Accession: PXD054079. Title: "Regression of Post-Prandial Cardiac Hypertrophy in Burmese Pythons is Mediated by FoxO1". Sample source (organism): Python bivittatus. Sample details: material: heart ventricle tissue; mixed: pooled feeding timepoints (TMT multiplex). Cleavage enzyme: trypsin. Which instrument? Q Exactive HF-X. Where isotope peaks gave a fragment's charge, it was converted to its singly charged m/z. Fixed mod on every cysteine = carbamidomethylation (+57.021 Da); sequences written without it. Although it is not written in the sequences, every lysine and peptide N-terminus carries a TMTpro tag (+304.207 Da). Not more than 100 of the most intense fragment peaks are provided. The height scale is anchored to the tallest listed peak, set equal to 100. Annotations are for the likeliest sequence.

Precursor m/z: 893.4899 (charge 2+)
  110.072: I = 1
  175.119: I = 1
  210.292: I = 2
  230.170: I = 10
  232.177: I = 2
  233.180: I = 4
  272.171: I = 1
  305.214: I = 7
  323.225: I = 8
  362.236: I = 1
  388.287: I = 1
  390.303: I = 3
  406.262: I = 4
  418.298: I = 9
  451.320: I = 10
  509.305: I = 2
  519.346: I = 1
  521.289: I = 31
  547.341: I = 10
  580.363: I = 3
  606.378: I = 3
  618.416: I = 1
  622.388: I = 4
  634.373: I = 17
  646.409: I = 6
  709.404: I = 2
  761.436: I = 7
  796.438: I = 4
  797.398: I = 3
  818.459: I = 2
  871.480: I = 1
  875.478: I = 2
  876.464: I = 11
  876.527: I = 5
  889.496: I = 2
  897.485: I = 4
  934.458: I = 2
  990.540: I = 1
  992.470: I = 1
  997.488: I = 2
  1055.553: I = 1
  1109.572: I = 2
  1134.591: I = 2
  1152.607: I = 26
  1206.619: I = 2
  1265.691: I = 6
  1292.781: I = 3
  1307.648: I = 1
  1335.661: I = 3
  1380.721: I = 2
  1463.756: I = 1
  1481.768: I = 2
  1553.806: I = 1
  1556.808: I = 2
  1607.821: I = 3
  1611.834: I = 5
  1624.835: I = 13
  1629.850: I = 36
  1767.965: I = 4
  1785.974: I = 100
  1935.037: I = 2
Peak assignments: 451.32 -> y1+ +K, 580.36 -> y2+ +E, 709.40 -> y3+ +E, 796.44 -> y4+ +S, 897.49 -> y5+ +T, 1055.55 -> y7+ +SA, 1152.61 -> y8+ +P, 1265.69 -> y9+ +I, 1380.72 -> y10+ +D, 406.26 -> b1+ +T, 521.29 -> b2+ +D, 634.37 -> b3+ +I, 818.46 -> b5+ +PS, 889.50 -> b6+ +A, 990.54 -> b7+ +T, 1206.62 -> b9+ +SE, 1335.66 -> b10+ +E, 1134.59 -> y8-H2O+, 871.48 -> b6-H2O+, 606.38 -> a3+, 1785.97 -> p+, 305.21 -> cleaved tag
Best candidate: TDIPSATSEEK (confidence 99%)
Mods: only the fixed ones | Precursor mass error: -0.0 ppm | Matched intensity: 57% | Bond coverage: 10 of 10 | Source protein: MICOS complex subunit MIC60 (IMMT, A0A9F2RAL8) | Position in protein: 131-141 | Neutral mass: 1784.965 Da